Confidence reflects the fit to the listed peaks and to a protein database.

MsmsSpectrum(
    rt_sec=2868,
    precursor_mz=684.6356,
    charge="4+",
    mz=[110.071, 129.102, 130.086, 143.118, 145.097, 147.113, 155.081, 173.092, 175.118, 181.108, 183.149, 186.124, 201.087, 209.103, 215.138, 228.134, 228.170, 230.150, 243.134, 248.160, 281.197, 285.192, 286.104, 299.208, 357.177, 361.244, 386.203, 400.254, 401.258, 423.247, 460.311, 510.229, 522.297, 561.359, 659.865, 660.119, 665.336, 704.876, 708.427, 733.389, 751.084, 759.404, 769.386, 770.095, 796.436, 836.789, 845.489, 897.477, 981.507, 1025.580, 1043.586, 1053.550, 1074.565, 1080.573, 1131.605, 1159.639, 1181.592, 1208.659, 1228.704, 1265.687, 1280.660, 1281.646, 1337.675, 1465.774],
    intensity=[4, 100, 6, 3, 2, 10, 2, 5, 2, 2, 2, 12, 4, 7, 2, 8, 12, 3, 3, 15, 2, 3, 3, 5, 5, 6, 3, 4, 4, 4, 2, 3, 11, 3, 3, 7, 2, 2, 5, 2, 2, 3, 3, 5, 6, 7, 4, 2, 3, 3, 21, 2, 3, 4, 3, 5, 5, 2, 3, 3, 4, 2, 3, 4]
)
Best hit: VKAEGPGLNRTGVEVGKPTHFTVLTK
Est. probability: 0.99
Modified residues: none
Formula: C122H203N35O36
Theoretical neutral mass: 2734.5130 Da
Intensity explained: 66%
Source protein: Filamin-C (FLNC, Q14315)
Observed mass: 2734.513 Da
Marked peaks: 147.113 -> y1, 248.160 -> y2, 361.244 -> y3, 460.311 -> y4, 561.359 -> y5, 708.427 -> y6, 845.489 -> y7, 423.247 -> y7(2+), 1043.586 -> y9, 522.297 -> y9(2+), 1228.704 -> y11, 751.084 -> y21(3+), 770.095 -> y22(3+), 836.789 -> y24(3+), 659.865 -> y25(4+), 228.170 -> b2, 299.208 -> b3, 704.876 -> b14(2+), 759.404 -> b22(3+), 129.102 -> y1-H2O, 130.086 -> y1-NH3, 230.150 -> y2-H2O, 1025.580 -> y9-H2O, 281.197 -> b3-H2O, 285.192 -> VGK internal, 386.203 -> KAEG internal, 110.071 -> imm(H), 660.119 -> y25(4+) M+1

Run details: The material is from Homo sapiens. The sample: clinical group: histologically normal; time: adult; material: gallbladder; extract: basic reversed-phase peptide fractionation; method: basic reversed-phase fractionation, LTQ Orbitrap Elite; fraction: 15. The protease here was trypsin. The experiment used HCD for fragmentation.